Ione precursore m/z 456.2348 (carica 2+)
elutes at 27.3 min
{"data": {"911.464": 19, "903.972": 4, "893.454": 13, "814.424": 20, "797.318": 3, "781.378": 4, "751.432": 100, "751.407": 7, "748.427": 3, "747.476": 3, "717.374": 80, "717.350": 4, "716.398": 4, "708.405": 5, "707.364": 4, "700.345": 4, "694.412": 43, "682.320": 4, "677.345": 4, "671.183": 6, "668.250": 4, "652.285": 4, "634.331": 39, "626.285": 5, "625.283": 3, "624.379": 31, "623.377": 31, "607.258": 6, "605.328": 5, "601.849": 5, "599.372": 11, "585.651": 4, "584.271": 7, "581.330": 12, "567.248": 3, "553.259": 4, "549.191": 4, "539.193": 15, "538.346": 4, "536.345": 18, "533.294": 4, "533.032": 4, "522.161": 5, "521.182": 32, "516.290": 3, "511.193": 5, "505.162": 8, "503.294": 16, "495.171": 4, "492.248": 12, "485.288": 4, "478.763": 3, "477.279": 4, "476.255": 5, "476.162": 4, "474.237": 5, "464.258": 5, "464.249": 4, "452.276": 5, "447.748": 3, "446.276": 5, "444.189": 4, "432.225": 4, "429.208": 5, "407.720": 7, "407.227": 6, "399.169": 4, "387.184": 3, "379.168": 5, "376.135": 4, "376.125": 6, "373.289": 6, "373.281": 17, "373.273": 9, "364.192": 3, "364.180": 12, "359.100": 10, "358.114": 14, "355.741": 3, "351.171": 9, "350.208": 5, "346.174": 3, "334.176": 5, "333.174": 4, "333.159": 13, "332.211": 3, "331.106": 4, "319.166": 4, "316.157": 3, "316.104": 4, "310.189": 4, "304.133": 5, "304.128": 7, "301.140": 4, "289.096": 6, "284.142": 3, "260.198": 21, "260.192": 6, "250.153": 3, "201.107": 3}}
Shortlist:
* NNM[+15.9949]YILK (confidence 85%)
Mods: oxidation on M3
Calculated mass: 910.4582 Da
Precursor mass error: -3.5 ppm
Cleavages seen: 3 of 6
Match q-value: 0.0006
Source protein: Polyisoprenoid-binding protein (D1631_16615, A0A3M7TJ14)
Position in protein: 113-119
Residues whose order the peaks leave open: N1-M3, L6-K7
Fragment annotation: 260.198 y2, 373.281 y3, 536.345 y4, 376.125 b3, 539.193 b4, 652.285 b5, 358.114 b3-H2O, 359.100 b3-NH3, 521.182 b4-H2O, 522.161 b4-NH3, 511.193 a4, 911.464 precursor

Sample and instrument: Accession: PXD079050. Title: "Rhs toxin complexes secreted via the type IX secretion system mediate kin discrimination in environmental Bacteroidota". The sample material stems from Chryseobacterium nematophagum. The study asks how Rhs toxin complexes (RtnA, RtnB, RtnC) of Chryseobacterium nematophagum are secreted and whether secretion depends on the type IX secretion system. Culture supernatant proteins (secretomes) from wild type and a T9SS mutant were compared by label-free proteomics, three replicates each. Experimental condition: material: culture supernatant (secreted proteins); time: overnight culture; extract: TCA precipitation. The digest was prepared with trypsin. The mass spectrometer was timsTOF HT.